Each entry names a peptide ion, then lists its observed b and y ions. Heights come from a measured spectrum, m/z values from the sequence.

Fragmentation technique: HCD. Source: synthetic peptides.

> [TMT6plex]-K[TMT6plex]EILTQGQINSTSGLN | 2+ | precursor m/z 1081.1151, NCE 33
133.061 8 (y1+)
246.145 6 (y2+)
303.166 2 (y3+)
390.198 5 (y4+)
491.246 4 (y5+)
578.278 3 (y6+)
587.428 11 (b1+)
678.916 100 (b8++)
692.321 5 (y7+)
716.471 17 (b2+)
735.458 55 (b9++)
792.480 59 (b10++)
829.555 22 (b3+)
835.996 27 (b11++)
886.520 14 (b12++)
930.036 10 (b13++)
942.639 30 (b4+)
958.546 26 (b14++)
1015.088 13 (b15++)
1043.687 13 (b5+)
1171.745 17 (b6+)
1228.767 10 (b7+)
1356.825 23 (b8+)
1469.909 9 (b9+)
1583.952 5 (b10+)
1670.984 2 (b11+)

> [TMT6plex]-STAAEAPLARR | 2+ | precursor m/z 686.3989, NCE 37
175.119 100 (y1+)
317.202 14 (b1+)
418.250 14 (b2+)
489.287 17 (b3+)
560.324 18 (b4+)
599.343 26 (b10++)
683.431 18 (y6+)
689.367 53 (b5+)
760.404 49 (b6+)
812.474 4 (y7+)
857.457 6 (b7+)
883.511 8 (y8+)
970.541 12 (b8+)
1041.578 17 (b9+)
1055.596 6 (y10+)
1197.679 48 (b10+)

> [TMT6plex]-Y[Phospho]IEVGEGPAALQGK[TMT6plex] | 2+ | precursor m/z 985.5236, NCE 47
376.276 22 (y1+)
433.297 33 (y2+)
473.200 100 (b1+)
561.356 19 (y3+)
586.284 25 (b2+)
674.440 11 (y4+)
715.327 57 (b3+)
745.477 6 (y5+)
814.395 13 (b4+)
871.416 9 (b5+)
913.567 3 (y7+)
970.588 2 (y8+)
1000.459 8 (b6+)
1057.480 6 (b7+)
1225.570 2 (b9+)

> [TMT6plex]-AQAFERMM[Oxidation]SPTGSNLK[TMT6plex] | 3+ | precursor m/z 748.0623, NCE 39
301.207 48 (b1+)
376.276 100 (y1+)
429.266 37 (b2+)
466.761 35 (b6++)
489.360 25 (y2+)
500.303 40 (b3+)
516.798 9 (y8++)
532.281 9 (b7++)
590.316 20 (y9++)
603.403 18 (y3+)
647.371 40 (b4+)
690.435 17 (y4+)
733.886 5 (y11++)
747.456 60 (y5+)
776.414 32 (b5+)
848.504 17 (y6+)
877.414 5 (b14++)
932.515 5 (b6+)
945.557 45 (y7+)
1032.589 11 (y8+)

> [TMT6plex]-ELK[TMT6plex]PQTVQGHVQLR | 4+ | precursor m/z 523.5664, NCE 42
175.119 24 (y1+)
288.203 5 (y2+)
326.698 8 (y5++)
355.209 2 (y6++)
359.213 15 (b1+)
415.281 100 (b3++)
416.262 20 (y3+)
463.807 5 (b4++)
515.330 32 (y4+)
526.312 2 (b10+++)
527.837 44 (b5++)
578.361 34 (b6++)
627.895 10 (b7++)
652.389 9 (y5+)
691.924 7 (b8++)
709.410 19 (y6+)
720.435 6 (b9++)
829.555 2 (b3+)
837.469 12 (y7+)
936.537 2 (y8+)
1037.585 2 (y9+)

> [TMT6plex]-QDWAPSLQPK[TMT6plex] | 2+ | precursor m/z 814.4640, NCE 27
358.229 18 (b1+)
449.782 1 (y6++)
473.256 60 (b2+)
473.328 100 (y2+)
601.387 10 (y3+)
659.335 22 (b3+)
714.471 4 (y4+)
730.372 51 (b4+)
801.503 2 (y5+)
827.425 1 (b5+)
898.556 39 (y6+)
914.457 3 (b6+)
969.593 9 (y7+)
1027.541 6 (b7+)
1155.600 24 (b8+)
1270.699 4 (y9+)

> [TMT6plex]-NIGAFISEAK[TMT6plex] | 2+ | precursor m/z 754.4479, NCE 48
344.213 100 (b1+)
376.276 21 (y1+)
447.313 18 (y2+)
457.297 24 (b2+)
514.319 36 (b3+)
576.355 5 (y3+)
585.356 35 (b4+)
663.387 12 (y4+)
732.424 15 (b5+)
776.472 3 (y5+)
845.508 2 (b6+)
923.540 2 (y6+)
932.540 2 (b7+)
1051.599 1 (y8+)

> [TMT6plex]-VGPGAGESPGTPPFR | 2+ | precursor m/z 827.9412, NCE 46
175.119 100 (y1+)
322.187 6 (y2+)
329.239 78 (b1+)
386.260 55 (b2+)
419.240 15 (y3+)
516.293 79 (y4+)
540.334 28 (b4+)
611.371 23 (b5+)
617.341 9 (y5+)
668.393 22 (b6+)
771.415 27 (y7+)
797.435 27 (b7+)
858.447 24 (y8+)
884.468 21 (b8+)
1038.542 7 (b10+)
1172.569 6 (y12+)
1269.622 6 (y13+)
1326.644 8 (y14+)

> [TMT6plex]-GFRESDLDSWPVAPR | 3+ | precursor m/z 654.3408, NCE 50
175.119 100 (y1+)
272.172 55 (y2+)
287.192 20 (b1+)
295.684 10 (b3++)
343.209 21 (y3+)
360.206 5 (b4++)
403.722 6 (b5++)
434.260 67 (b2+)
442.277 15 (y4+)
461.235 44 (b6++)
517.777 5 (b7++)
539.330 38 (y5+)
575.291 49 (b8++)
618.807 10 (b9++)
719.404 4 (b4+)
812.441 12 (y7+)
921.463 18 (b6+)
1149.574 14 (b8+)

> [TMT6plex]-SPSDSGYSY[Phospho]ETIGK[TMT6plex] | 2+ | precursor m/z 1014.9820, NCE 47
317.202 100 (b1+)
376.276 36 (y1+)
414.255 3 (b2+)
433.297 86 (y2+)
501.287 10 (b3+)
546.381 22 (y3+)
616.314 63 (b4+)
647.429 16 (y4+)
703.346 10 (b5+)
760.367 18 (b6+)
776.472 7 (y5+)
923.431 8 (b7+)
1010.463 6 (b8+)

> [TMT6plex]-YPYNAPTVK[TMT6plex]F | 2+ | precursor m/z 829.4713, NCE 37
393.234 88 (b1+)
490.286 6 (b2+)
523.344 37 (y2+)
622.413 15 (y3+)
633.358 4 (y9++)
653.350 11 (b3+)
723.460 6 (y4+)
746.932 8 (b9++)
767.393 37 (b4+)
820.513 100 (y5+)
838.430 25 (b5+)
891.550 30 (y6+)
1005.593 21 (y7+)
1036.530 7 (b7+)
1135.599 7 (b8+)
1168.656 11 (y8+)
1265.709 57 (y9+)